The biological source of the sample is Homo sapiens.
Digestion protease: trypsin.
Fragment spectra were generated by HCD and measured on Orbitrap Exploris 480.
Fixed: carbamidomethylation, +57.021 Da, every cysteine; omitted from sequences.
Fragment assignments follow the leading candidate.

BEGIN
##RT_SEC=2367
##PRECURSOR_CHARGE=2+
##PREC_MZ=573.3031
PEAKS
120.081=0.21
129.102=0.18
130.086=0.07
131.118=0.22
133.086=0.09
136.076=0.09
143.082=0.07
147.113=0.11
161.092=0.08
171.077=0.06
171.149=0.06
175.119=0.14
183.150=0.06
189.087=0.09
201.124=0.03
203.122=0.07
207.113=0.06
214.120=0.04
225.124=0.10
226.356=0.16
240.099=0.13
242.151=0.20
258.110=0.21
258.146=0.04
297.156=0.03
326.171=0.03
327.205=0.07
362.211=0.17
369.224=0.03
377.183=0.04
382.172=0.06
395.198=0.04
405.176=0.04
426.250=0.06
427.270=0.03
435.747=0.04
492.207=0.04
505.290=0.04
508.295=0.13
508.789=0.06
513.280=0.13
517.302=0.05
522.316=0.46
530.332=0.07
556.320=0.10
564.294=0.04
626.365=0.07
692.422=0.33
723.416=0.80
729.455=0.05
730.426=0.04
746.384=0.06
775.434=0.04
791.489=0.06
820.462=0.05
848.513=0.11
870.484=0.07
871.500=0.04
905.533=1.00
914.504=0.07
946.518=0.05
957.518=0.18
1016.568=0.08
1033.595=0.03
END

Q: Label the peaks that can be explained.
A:
y1 +R 175.119
y3 +PP 369.224
y4 +G 426.250
y5 +S 513.280
y6 +L 626.365
y7 +P 723.416
y7^2 362.211
y8 +F 870.484
y8^2 435.747
y9 +S 957.518
b2 +ST 189.087
b2-18 171.077
b3-18 258.110
b4-18 405.176
a2 161.092
precursor-18^2 564.294
int(LSG) 258.146
imm F 120.081

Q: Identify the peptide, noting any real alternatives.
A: {"STSFPLSGPPR": 0.99}

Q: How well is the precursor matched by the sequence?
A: The mass error is +3.5 ppm, as the calculated m/z is 573.3011.

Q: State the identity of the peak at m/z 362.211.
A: Identity of m/z 362.211: y7^2 - the last 7 residues (PLSGPPR), charge 2+.

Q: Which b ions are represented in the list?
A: b2.